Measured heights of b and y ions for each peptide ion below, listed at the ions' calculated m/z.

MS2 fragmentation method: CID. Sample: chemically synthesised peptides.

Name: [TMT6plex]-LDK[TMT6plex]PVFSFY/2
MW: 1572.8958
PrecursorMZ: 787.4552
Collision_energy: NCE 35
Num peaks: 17
329.150 40 y2
343.254 100 b1
456.800 90 b4++
458.281 809 b2
506.334 470 b5++
558.818 10 y7++
563.250 10 y4
579.868 519 b6++
623.384 999 b7++
696.918 500 b8++
759.371 190 y6
815.539 170 b3
1011.660 80 b5
1116.629 659 y7
1158.729 60 b6
1231.656 90 y8
1245.761 30 b7

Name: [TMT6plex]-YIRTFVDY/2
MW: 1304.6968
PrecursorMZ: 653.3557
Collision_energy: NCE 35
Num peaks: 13
297.108 20 y2
382.237 20 b4++
393.234 30 b1
400.701 30 y6++
455.771 50 b5++
457.243 30 y7++
505.305 130 b6++
506.318 180 b2
562.819 999 b7++
644.293 90 y5
800.394 20 y6
913.478 30 y7
1009.603 20 b6

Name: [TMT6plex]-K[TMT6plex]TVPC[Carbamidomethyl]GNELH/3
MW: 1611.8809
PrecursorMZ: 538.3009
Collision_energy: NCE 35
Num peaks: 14
156.077 50 y1
269.161 50 y2
294.218 10 b1++
344.742 50 b2++
394.276 210 b3++
413.679 20 y7++
442.802 10 b4++
522.817 90 b5++
551.328 20 b6++
608.350 120 b7++
672.871 999 b8++
729.298 889 y6
787.544 50 b3
826.351 80 y7